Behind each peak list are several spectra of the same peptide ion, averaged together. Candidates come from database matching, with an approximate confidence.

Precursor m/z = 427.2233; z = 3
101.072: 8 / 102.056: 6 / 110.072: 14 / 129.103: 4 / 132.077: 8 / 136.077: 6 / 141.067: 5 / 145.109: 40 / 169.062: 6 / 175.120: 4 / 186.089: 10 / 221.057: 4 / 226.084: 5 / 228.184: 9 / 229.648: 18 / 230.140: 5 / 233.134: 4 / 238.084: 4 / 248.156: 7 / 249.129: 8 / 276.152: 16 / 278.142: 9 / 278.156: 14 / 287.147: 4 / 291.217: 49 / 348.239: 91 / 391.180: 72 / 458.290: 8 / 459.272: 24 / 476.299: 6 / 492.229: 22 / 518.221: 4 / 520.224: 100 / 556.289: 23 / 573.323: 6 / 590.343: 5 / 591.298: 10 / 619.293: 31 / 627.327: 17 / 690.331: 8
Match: (+144.10)-MDEVANQGK(+144.10)
P(correct): 99%
Other candidates: none close
Molecular formula: C47[13C]6H90N14[15N]2O18S
Calculated mass: 1278.6482 Da
Backbone bonds with an ion: 8 of 8
Residues the ladder does not order: none
Identified fragments:
- imm(Q), 101.07
- imm(E), 102.06
- intact tag, 145.11
- AN internal, 186.09
- y3-NH3++, 230.14
- a1, 248.16
- b1, 276.15
- y1, 291.22
- y2, 348.24
- b2, 391.18
- y3-H2O, 458.29
- y3-NH3, 459.27
- y3, 476.30
- a3, 492.23
- b3, 520.22
- y4, 590.34
- a4, 591.30
- b4, 619.29
- b5, 690.33

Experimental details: Species of origin: Plasmodium falciparum. Method used for fragmentation: HCD.